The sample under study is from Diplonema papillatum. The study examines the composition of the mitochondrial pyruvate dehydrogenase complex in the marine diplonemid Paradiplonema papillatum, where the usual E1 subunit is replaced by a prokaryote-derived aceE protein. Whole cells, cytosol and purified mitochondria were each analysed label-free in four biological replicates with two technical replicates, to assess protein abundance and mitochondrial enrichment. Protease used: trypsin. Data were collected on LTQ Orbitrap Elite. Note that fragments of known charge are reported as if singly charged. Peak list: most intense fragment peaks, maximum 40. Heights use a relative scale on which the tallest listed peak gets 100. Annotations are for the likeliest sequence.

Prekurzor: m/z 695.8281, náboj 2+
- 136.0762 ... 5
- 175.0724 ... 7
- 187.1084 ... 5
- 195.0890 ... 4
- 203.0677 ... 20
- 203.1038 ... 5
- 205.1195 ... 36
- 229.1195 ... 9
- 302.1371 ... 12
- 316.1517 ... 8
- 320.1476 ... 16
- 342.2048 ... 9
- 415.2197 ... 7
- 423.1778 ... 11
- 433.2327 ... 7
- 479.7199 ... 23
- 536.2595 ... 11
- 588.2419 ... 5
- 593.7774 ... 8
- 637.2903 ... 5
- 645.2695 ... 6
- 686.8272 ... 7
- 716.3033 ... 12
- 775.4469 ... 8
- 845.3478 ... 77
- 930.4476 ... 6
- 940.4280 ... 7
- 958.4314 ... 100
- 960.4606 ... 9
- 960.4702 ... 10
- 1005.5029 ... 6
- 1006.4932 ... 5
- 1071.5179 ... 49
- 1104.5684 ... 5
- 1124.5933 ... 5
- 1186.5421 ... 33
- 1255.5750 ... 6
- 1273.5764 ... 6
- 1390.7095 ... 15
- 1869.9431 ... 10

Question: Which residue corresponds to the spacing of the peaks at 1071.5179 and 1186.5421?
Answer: The gap comes to 115.0242. The residue that fits is aspartate (D), residue mass 115.0269.

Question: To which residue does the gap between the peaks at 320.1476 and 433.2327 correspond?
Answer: The residue matching the gap of 113.0851 is leucine or isoleucine (L/I), residue mass 113.0841.

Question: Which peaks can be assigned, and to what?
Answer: 136.0762 Y immonium; 175.0724 internal DS-CO; 187.1084 y2-H2O; 195.0890 b2; 203.0677 internal DS; 205.1195 y2; 229.1195 internal ID; 302.1371 y3-H2O; 316.1517 internal IDS; 320.1476 y3; 342.2048 internal LID; 415.2197 y4-H2O; 423.1778 b8++; 433.2327 y4; 479.7199 b9++; 536.2595 b10++; 588.2419 b5; 593.7774 b11++; 637.2903 b12++; 645.2695 b6; 686.8272 precursor-H2O++; 716.3033 b7; 845.3478 b8; 940.4280 b9-H2O; 958.4314 b9; 1071.5179 b10; 1186.5421 b11; 1255.5750 b12-H2O; 1273.5764 b12

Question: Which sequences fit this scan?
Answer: GHYTEGAELIDSV, 0.99

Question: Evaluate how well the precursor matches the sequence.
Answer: The theoretical value, m/z 695.8279, yields a relative error of +0.3 ppm.

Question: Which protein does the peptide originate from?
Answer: Tubulin beta chain (Btub, D9YM19), residues 97 to 109.